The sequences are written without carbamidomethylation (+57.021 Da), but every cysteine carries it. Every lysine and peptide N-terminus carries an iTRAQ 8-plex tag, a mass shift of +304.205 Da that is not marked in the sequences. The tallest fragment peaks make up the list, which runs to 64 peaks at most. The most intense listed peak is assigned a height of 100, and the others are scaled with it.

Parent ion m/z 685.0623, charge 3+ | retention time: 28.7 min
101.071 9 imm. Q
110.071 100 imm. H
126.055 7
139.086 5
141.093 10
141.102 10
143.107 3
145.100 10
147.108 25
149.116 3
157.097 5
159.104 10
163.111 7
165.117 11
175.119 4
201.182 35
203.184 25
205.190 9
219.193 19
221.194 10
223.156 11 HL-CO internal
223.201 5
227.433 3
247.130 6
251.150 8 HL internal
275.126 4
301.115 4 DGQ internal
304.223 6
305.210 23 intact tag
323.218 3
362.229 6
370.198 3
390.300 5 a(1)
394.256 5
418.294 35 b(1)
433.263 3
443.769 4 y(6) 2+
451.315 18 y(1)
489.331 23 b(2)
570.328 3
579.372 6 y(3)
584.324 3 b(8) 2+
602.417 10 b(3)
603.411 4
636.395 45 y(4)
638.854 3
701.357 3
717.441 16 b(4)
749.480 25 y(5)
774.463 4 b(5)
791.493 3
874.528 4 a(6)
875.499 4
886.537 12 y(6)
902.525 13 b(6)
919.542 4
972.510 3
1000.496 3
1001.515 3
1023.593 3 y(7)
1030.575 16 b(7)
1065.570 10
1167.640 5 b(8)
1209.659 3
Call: LAIDGQQHHLGGAK
Probability correct: 0.99
PTMs: only the fixed ones
Chemical formula: C76[13C]14H149N27[15N]2O25
Monoisotopic mass: 2052.1690 Da
Explained intensity: 57%
Measured neutral mass: 2052.165 Da

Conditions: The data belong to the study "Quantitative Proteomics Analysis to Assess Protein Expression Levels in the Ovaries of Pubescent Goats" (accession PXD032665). Sample: Capra hircus. Sample details: strain: Anhui white goat; material: ovary; itraq mix: prepubertal and pubertal ovaries. Protein digestion was performed with trypsin. The spectra were recorded on Q Exactive HF.